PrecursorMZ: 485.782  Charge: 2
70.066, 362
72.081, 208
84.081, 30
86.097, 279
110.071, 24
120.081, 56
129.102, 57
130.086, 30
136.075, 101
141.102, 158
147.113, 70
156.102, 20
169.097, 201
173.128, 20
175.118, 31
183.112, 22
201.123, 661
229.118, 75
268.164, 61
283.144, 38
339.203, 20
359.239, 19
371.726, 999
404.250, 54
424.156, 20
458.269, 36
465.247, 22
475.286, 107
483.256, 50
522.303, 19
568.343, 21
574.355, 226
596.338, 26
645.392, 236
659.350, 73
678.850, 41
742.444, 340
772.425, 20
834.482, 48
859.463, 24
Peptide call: DIPAVASGIK
Confidence: 99%
Modifications: none
Theoretical neutral mass: 969.5495 Da
Bonds covered: 6 of 9
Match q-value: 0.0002
From protein: ATP synthase subunit g (NEZAVI_LOCUS15401, A0A9P0MWM5)
Position in protein: 34-43
Order taken from the database: D1-I2, S7-I9
Ion assignments: 70.066: immonium P, 72.081: immonium V, 84.081: immonium K-NH3, 86.097: immonium L/I, 129.102: y1-H2O, 130.086: y1-NH3, 141.102: int PA-CO, 147.113: y1, 169.097: int PA, 201.123: a2, 229.118: b2, 268.164: int PAV, 339.203: int PAVA, 371.726: y8++, 404.250: y4, 475.286: y5, 483.256: int PAVASG, 574.355: y6, 645.392: y7, 742.444: y8

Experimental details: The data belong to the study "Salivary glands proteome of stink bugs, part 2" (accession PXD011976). Sample species: Nezara viridula. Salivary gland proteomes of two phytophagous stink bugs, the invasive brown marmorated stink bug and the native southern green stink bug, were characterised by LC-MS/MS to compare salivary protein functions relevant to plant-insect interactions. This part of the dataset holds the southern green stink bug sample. Conditions of this sample: material: salivary glands; sex and stage: mature female; extract: soluble protein extract, trypsin digest. Enzymatic digestion was performed using trypsin. Run on Q Exactive Plus.